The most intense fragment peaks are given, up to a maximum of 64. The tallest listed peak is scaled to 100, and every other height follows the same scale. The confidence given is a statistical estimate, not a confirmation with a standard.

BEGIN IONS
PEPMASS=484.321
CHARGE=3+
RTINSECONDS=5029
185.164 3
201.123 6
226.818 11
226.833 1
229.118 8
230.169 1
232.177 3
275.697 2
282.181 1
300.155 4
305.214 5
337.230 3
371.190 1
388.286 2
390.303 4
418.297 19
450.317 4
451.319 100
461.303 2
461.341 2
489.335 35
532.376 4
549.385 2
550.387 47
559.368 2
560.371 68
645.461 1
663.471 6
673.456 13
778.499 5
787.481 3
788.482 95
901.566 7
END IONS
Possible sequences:
#1 (tmtpro)-LAALDLVK(tmtpro) (99%)
Modifications: a TMTpro tag on the N-terminus and a TMTpro tag on K8; Theoretical neutral mass: 1449.9416 Da; Matched intensity: 92%; Bonds covered: 7 of 7; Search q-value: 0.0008; Observed mass: 1449.941 Da
Peak annotations: 201.123 int. LD-CO, 229.118 int. LD, 275.697 y2++, 300.155 int. ALD, 305.214 intact tag, 371.190 int. AALD, 390.303 a1, 418.297 b1, 451.319 y1, 461.341 a2, 489.335 b2, 532.376 a3, 550.387 y2, 560.371 b3, 645.461 y3-H2O, 663.471 y3, 673.456 b4, 778.499 y4, 788.482 b5, 901.566 b6

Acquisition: The protein sample was treated with trypsin for digestion. The instrument in this experiment was Orbitrap Fusion Lumos.